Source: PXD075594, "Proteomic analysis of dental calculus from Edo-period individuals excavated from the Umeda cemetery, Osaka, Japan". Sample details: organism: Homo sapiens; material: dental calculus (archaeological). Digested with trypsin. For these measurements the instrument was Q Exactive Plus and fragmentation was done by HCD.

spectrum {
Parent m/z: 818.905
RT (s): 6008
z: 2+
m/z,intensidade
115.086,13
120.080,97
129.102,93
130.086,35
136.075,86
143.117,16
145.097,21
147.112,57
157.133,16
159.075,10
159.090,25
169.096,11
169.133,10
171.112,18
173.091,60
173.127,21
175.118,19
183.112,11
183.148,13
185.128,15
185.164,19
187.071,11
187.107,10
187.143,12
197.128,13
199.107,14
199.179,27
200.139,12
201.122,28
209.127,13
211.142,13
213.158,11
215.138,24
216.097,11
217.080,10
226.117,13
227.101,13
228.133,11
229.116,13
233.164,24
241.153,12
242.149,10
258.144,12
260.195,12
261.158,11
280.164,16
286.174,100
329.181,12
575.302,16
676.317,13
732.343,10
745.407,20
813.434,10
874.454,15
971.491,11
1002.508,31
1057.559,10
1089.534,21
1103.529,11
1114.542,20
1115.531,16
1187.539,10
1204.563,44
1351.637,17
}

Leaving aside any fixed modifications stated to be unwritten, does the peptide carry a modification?
Reportable modification: yes; deamidation on N5 and deamidation on N13.

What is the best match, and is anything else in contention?
TALFN(+0.98)SGAEAVEN(+0.98)AIK, confident

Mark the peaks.
120.080 (imm F), 129.102 (y1-H2O), 130.086 (y1-NH3), 143.117 (int(AV-CO)), 145.097 (a2), 147.112 (y1), 157.133 (int(AL-CO)), 159.075 (int(N(+0.98)A-CO)), 171.112 (int(AV)), 173.091 (b2), 185.128 (int(AL)), 187.071 (int(N(+0.98)A)), 201.122 (int(VE-CO)), 216.097 (int(SGA)), 229.116 (int(VE)), 233.164 (int(LF-CO)), 260.195 (y2), 261.158 (int(LF)), 286.174 (b3), 575.302 (y5), 676.317 (y13++), 745.407 (y7), 874.454 (y8), 1002.508 (y10), 1089.534 (y11), 1187.539 (y12-NH3), 1204.563 (y12), 1351.637 (y13)

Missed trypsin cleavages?
It has none.

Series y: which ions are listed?
y1, y2, y5, y7, y8, y10, y11, y12 and y13.

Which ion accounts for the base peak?
The signal at m/z 286.174 is annotated b3: the first 3 residues (TAL), charge 1+.

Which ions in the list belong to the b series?
b2 and b3.